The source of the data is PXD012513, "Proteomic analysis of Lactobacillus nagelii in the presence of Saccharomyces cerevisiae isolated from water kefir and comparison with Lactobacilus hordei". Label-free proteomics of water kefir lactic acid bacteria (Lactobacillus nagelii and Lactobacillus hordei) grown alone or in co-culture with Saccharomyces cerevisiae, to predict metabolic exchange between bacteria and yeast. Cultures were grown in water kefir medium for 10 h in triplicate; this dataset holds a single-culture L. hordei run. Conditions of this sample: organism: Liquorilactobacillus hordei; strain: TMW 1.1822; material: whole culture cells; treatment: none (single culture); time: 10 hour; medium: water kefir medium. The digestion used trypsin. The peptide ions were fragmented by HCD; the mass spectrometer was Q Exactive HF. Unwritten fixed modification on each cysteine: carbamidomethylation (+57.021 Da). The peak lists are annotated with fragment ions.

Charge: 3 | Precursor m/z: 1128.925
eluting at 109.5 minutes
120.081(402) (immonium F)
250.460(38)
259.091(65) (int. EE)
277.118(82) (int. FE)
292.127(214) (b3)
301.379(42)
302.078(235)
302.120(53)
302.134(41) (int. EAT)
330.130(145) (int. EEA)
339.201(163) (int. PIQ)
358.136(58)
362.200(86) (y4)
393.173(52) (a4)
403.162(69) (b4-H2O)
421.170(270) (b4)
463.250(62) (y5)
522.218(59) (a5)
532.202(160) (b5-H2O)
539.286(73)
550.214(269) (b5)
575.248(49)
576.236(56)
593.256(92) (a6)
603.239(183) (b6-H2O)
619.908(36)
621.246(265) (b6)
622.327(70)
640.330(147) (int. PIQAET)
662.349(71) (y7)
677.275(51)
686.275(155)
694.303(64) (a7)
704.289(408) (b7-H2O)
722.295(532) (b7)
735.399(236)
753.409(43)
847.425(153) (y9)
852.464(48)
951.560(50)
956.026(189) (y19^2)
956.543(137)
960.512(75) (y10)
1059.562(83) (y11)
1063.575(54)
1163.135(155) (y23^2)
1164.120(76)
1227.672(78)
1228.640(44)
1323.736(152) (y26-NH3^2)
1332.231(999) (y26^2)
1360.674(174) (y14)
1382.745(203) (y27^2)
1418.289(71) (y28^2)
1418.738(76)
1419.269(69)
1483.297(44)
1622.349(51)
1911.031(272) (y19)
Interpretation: SGFEEATPIQAETIPLVLKGEDVIGQAQTGTGK
Est. probability: 0.90
Chemical formula: C148H242N38O52
Matched intensity: 77%
Cleavages seen: 14 of 32
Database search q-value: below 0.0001
Source protein: DEAD-box ATP-dependent RNA helicase CshA (cshA, A0A3S6QMX9)
Precursor neutral mass: 3383.753 Da